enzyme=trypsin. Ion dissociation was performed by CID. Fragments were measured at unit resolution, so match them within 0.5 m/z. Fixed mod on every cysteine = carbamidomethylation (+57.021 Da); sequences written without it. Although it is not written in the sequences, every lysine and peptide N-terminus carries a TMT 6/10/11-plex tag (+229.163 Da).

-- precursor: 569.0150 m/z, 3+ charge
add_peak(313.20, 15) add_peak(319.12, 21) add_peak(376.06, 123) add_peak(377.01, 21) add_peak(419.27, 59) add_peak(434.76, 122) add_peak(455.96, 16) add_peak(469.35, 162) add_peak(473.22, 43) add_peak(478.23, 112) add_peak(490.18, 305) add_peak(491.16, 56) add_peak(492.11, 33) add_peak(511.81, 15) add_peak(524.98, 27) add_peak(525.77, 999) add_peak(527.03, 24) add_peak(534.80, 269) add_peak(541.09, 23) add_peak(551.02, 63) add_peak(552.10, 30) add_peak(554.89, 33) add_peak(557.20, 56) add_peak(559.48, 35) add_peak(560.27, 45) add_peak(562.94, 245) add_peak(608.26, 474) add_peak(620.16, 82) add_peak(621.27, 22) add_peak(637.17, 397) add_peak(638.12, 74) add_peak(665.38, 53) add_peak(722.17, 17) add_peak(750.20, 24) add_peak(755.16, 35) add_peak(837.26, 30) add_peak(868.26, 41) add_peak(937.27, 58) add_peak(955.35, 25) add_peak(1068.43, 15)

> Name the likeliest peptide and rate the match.
VPSELISLFNK - 99%

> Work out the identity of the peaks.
{"319.12": "y(3)^2", "376.06": "y(1)", "377.01": "y(1) isotope", "419.27": "y(5)^2", "434.76": "b(6)^2", "469.35": "b(7)-18^2", "478.23": "b(7)^2", "490.18": "y(2)", "491.16": "y(2) isotope", "525.77": "b(8)-18^2", "534.80": "b(8)^2", "562.94": "prec-18^3", "608.26": "b(9)^2", "620.16": "y(3)-17", "621.27": "y(3)-17 isotope", "637.17": "y(3)", "638.12": "y(3) isotope", "665.38": "b(10)^2", "750.20": "y(4)", "755.16": "b(5)", "837.26": "y(5)", "868.26": "b(6)", "955.35": "b(7)", "1068.43": "b(8)"}